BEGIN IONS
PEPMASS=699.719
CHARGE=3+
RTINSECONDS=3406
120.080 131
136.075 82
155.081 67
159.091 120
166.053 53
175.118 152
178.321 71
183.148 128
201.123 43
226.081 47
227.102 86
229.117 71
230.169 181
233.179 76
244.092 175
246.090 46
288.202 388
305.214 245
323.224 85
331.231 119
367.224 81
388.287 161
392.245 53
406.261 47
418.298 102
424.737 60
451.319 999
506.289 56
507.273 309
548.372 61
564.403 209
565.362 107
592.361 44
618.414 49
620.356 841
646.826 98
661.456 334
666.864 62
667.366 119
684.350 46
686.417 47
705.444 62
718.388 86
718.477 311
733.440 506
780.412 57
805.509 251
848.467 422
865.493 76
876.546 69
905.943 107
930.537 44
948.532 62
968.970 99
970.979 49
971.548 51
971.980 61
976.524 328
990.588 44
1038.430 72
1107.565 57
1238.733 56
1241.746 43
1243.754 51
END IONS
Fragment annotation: 451.319 [y1] | 564.403 [y2] | 661.456 [y3] | 331.231 [y3²⁺] | 718.477 [y4] | 805.509 [y5] | 876.546 [y6] | 990.588 [y7] | 392.245 [b1] | 507.273 [b2] | 620.356 [b3] | 733.440 [b4] | 848.467 [b5] | 976.524 [b6] | 1107.565 [b7] | 592.361 [a3] | 705.444 [a4] | 948.532 [a6] | 155.081 [internal-GP] | 201.123 [internal-DL-CO] | 229.117 [internal-DL] | 244.092 [internal-DQ] | 246.090 [internal-MN] | 305.214 [intact tag]
Interpretation: (tmtpro)-SDLIDQMNASGPIK(tmtpro)
Confidence in the match: 0.99
Intensity explained: 61% | Bonds covered: 13 of 13 | Protein match: Lymphoid-specific helicase (HELLS, Q9NRZ9) | Residues: 804-817 | Species: Homo sapiens | Residues the ladder does not order: none

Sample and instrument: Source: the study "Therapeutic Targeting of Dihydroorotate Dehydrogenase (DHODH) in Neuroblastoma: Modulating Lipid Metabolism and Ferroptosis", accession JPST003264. organism=Homo sapiens. The sample: strain: SK-N-BE(2)C; material: cells; medium: DMEM with 10% fetal bovine serum; mixed conditions: Regorafenib vs DMSO vehicle, DHODH shRNA knockdown vs LacZ control; fraction: fraction 7. The peptides come from proteins digested with trypsin. For these measurements the instrument was Orbitrap Fusion Lumos and fragmentation was done by HCD.